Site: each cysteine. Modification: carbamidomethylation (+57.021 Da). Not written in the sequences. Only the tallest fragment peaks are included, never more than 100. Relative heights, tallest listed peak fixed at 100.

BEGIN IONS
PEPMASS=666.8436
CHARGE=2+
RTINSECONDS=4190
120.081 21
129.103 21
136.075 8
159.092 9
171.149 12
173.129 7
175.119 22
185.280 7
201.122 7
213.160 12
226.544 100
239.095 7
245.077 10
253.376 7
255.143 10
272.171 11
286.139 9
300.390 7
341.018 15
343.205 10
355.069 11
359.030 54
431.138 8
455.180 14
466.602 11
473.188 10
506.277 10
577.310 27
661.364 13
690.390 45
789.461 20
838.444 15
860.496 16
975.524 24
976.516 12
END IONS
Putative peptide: EDIDAVIAYAPR
Estimated confidence: very strong
Other candidates: n/a
Mods: none | Elemental formula: C59H93N15O20 | Bond coverage: 10 of 11 | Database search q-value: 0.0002
What each peak is: 690.390 (y6), 577.310 (y5), 975.524 (y9), 175.119 (y1), 789.461 (y7), 860.496 (y8), 455.180 (b4-H2O), 272.171 (y2), 255.143 (y2-NH3), 245.077 (b2), 343.205 (y3), 473.188 (b4), 506.277 (y4), 286.139 (internal DAV), 136.075 (imm(Y))

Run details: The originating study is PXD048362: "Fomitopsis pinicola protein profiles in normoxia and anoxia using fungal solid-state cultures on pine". Species sampled: Fomitopsis pinicola. The protease used was trypsin. Which instrument? Orbitrap Exploris 480.